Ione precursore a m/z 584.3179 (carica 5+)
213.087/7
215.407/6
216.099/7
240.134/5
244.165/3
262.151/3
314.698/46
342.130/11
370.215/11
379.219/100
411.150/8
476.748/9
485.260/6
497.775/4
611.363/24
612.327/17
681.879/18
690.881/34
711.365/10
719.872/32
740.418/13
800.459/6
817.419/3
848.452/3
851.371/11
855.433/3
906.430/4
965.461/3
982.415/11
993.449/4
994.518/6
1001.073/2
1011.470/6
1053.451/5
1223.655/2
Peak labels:
244.165,y2
800.459,y8
497.775,y10++
1223.655,y12
612.327,y12++
719.872,y14++
690.881,b13++
740.418,b14++
711.365,y14-NH3++
681.879,b13-H2O++
216.099,int. SQ
Rank 1: VDTSRPRGPLLSTVSQTQGHTAAQKGPK
Reliability: probable
Modifications: none
Calculated mass: 2916.5530 Da
Bond coverage: 6 of 27
Protein's organism: Mus musculus
Order not fixed by the main ion series: V1-T13, S15-Q16, T17-Q18, G19-H20, T21-G26, P27-K28

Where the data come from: Organism of origin: Mus musculus. Conditions of this sample: material: nuclear extract; extract: GFP-trap immunoprecipitate. Digested with trypsin. The instrument in this experiment was Q Exactive HF-X; ions were fragmented by HCD.